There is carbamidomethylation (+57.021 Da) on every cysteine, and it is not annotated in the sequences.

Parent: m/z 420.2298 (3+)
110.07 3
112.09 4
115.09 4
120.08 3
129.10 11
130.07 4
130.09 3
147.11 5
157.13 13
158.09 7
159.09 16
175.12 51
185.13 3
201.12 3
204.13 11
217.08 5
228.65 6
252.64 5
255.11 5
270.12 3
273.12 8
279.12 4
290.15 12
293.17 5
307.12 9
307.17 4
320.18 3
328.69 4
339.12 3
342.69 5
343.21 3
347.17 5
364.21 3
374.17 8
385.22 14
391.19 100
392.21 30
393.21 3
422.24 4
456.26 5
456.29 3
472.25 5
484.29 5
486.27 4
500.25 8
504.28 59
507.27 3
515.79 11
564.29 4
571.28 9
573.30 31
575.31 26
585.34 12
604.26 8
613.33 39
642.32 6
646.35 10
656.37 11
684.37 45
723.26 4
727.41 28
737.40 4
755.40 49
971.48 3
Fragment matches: y1+ at 175.12, y2+ at 290.15, y3+ at 391.19, y4+ at 504.28, y4++ at 252.64, y5+ at 575.31, y6+ at 646.35, y9++ at 515.79, y10++ at 573.30, b3+ at 385.22, b4+ at 484.29, b5+ at 613.33, b5++ at 307.17, b6+ at 684.37, b6++ at 342.69, b7+ at 755.40, y1-NH3+ at 158.09, y2-NH3+ at 273.12, y3-NH3+ at 374.17, y4-H2O+ at 486.27, y9-NH3++ at 507.27, y10-H2O++ at 564.29, b7-H2O+ at 737.40, a2+ at 201.12, a4+ at 456.29, a5+ at 585.34, a6+ at 656.37, a7+ at 727.41, internal-AI-CO at 157.13, internal-AI at 185.13, internal-TD at 217.08, internal-RVEA at 456.26, internal-DRVE at 500.25, immonium R-NH3 at 112.09
Leading candidate: LDRVEAAITDR (confidence 99%)
Modifications: none
Formula: C52H91N17O19
Theoretical neutral mass: 1257.6677 Da
Mass error: -0.1 ppm
Share of listed intensity explained: 76%
Cleavages seen: 10 of 10
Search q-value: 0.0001
From protein: Aminotransferase (GQ588_02985, A0A857DFL7)
Protein positions: 152-162
Taxon: Dehalobacter restrictus
Precursor neutral mass: 1257.668 Da
Stretches of unproven order: none

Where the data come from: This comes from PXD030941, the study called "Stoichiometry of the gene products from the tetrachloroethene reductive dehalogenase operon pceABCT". Sample organism: Dehalobacter restrictus. Cleavage enzyme: trypsin. Data were collected with HCD fragmentation on Orbitrap Exploris 480.